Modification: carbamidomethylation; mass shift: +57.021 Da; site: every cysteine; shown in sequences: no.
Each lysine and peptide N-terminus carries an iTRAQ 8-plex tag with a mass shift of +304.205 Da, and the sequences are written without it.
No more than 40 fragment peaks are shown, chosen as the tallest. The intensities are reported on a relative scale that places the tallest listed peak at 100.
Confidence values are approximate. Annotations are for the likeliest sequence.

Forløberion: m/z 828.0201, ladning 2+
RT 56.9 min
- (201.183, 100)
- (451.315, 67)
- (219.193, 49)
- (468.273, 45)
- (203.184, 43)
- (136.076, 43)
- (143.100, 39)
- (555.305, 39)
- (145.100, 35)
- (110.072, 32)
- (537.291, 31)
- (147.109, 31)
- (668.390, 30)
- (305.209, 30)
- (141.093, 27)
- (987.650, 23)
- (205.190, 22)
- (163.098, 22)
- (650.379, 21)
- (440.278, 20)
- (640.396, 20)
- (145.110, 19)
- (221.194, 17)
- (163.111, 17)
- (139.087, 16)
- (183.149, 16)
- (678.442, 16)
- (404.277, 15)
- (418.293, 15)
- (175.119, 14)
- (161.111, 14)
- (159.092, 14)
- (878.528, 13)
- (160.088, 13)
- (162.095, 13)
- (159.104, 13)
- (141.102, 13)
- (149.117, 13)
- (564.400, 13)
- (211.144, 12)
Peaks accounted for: 451.315 [y1], 564.400 [y2], 678.442 [y3], 987.650 [y6], 468.273 [b1], 555.305 [b2], 668.390 [b3], 878.528 [b5], 537.291 [b2-H2O], 650.379 [b3-H2O], 440.278 [a1], 640.396 [a3], 136.076 [immonium Y], 305.209 [intact tag]
Hits:
1. YSLPIVNLK	secure, 99%
Calculated monoisotopic mass: 1654.0279 Da
Error: -1.4 ppm
Share of listed intensity explained: 39%
From protein: Collagen alpha-1(XV) chain (COL15A1, P39059)
Neutral mass: 1654.026 Da
Order not fixed by the main ion series: P4-I5

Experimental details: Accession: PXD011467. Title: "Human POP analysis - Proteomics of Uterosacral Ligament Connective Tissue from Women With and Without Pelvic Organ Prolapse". Organism(s): Homo sapiens. The proteins had been digested by trypsin. MS used: Q Exactive.